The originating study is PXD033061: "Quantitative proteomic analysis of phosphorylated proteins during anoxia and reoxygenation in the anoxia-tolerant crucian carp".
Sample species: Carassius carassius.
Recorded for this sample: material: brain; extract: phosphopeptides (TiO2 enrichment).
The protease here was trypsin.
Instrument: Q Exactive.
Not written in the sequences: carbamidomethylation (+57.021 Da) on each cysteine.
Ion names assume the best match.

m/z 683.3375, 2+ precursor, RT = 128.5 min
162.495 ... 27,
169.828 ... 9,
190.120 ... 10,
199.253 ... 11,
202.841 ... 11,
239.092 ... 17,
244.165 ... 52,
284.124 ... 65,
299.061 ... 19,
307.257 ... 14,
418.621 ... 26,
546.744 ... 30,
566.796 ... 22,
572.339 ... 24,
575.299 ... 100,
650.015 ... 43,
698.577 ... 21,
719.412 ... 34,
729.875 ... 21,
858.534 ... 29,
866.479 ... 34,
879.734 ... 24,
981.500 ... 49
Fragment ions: 244.165 y2; 284.124 PAD internal; 572.339 y5; 575.299 y10++; 719.412 y6; 866.479 y7; 981.500 y8
Candidate sequences:
  ESPADFFSQLPK (0.99)
PTMs: none; Chemical formula: C63H92N14O20; Intensity explained: 52%; Order not fixed by the main ion series: E1-S2, P3-A4, S8-L10, P11-K12